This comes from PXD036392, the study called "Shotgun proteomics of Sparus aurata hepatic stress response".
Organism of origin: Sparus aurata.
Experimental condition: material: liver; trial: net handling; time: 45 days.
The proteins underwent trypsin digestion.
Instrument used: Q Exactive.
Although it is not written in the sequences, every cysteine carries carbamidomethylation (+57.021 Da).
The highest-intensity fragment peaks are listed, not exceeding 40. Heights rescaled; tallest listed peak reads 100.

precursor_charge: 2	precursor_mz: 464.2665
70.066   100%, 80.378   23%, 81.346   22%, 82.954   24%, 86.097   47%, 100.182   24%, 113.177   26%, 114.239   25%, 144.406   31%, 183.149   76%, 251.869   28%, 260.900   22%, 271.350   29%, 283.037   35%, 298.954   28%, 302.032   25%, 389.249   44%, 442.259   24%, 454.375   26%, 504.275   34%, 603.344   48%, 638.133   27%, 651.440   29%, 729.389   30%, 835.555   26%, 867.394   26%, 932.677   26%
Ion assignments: {"389.249": "y(3)", "504.275": "y(4)", "603.344": "y(5)", "70.066": "immonium P", "86.097": "immonium L/I"}
Putative peptide: GGPIVDLTR (0.90)
Chemical formula: C40H70N12O13; Monoisotopic mass: 926.5185 Da; Error: -0.1 ppm; Explained intensity: 30%; Backbone bonds with an ion: 3 of 8; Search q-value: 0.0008; Protein: Cytochrome P450 family 8 subfamily B member 1, tandem duplicate 3 (CYP8B1, A0A671Y8T3); Location: 333-341; Order not shown by the fragments: G1-I4, L7-R9